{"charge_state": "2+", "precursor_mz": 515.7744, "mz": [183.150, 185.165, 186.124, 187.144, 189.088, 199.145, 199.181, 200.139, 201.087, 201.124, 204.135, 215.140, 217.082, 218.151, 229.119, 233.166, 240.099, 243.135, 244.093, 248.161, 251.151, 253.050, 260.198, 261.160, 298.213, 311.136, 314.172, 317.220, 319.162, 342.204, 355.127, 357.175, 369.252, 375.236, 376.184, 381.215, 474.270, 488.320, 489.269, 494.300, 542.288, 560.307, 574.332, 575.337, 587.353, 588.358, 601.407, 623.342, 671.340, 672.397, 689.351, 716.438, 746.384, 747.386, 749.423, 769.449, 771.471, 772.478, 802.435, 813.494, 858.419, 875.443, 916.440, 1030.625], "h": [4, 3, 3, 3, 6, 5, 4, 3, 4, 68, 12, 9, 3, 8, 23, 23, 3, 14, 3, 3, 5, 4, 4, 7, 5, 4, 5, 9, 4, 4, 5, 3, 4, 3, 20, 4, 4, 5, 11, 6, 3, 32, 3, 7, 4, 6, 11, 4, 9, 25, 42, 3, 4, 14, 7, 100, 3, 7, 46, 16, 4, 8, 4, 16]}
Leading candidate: DIIEAIGDGK
Estimated probability: 0.99
Formula: C44H75N11O17; Calculated mass: 1029.5342 Da; Precursor mass error: +0.0 ppm; Share of listed intensity explained: 41%; Cleavages seen: 7 of 9; Source protein: Transcription initiation factor IIF subunit alpha (TFG1, P41895); Protein positions: 682-691; Protein's organism: Saccharomyces cerevisiae; Order not shown by the fragments: D1-I2, G9-K10
Labelled peaks:
mz,ion
186.124,y_2-H2O
201.124,a_2
204.135,y_2
229.119,b_2
314.172,int(IEA)
319.162,y_3
342.204,b_3
357.175,int(AIGD)
376.184,y_4
489.269,y_5
542.288,b_5
560.307,y_6
671.340,y_7-H2O
689.351,y_7
802.435,y_8

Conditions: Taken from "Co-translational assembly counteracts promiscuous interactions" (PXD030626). Biological source: Saccharomyces cerevisiae. Proteolysis was carried out with trypsin. Instrument: Orbitrap Fusion Lumos. Fragments with a clear isotope pattern were recalculated as singly charged ions.